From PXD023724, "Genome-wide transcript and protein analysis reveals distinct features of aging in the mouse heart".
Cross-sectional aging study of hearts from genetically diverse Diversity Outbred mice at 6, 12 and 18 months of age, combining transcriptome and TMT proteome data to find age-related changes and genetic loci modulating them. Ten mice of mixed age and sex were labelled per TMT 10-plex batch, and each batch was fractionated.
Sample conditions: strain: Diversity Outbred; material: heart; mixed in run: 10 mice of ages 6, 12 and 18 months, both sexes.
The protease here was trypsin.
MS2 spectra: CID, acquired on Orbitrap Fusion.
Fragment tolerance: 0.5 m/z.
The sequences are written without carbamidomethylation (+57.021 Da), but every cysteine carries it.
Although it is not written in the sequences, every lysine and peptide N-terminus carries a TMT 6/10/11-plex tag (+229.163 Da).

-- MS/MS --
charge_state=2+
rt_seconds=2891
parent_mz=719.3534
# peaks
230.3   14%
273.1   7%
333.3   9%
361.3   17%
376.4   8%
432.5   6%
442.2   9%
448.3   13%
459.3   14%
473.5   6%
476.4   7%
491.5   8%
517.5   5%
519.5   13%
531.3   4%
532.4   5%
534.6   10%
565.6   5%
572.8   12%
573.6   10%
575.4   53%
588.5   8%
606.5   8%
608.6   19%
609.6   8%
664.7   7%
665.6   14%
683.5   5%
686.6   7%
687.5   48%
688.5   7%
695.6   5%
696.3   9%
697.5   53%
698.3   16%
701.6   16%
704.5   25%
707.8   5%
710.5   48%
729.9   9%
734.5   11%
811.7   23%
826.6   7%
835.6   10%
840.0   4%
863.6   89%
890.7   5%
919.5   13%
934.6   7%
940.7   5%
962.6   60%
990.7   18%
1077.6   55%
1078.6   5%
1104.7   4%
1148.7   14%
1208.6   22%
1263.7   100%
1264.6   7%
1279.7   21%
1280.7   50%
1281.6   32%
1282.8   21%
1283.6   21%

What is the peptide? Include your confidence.
MSASQEVWDR
Match confidence: firm

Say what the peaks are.
y(2)-NH3 (273.1), a(1) (333.3), b(1) (361.3), b(2) (448.3), y(3)-NH3 (459.3), y(3) (476.4), a(3) (491.5), b(3) (519.5), y(4) (575.4), b(4)-H2O (588.5), b(4) (606.5), y(5)-H2O (686.6), y(5) (704.5), precursor-H2O(2+) (710.5), b(5) (734.5), b(6) (863.6), y(7) (919.5), a(7) (934.6), b(7) (962.6), y(8) (990.7), y(9) (1077.6), y(9)+i (1078.6), b(8) (1148.7), b(9) (1263.7), b(9)+i (1264.6)

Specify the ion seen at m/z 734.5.
The signal at m/z 734.5 corresponds to b(5), namely the first 5 residues (MSASQ), charge 1+.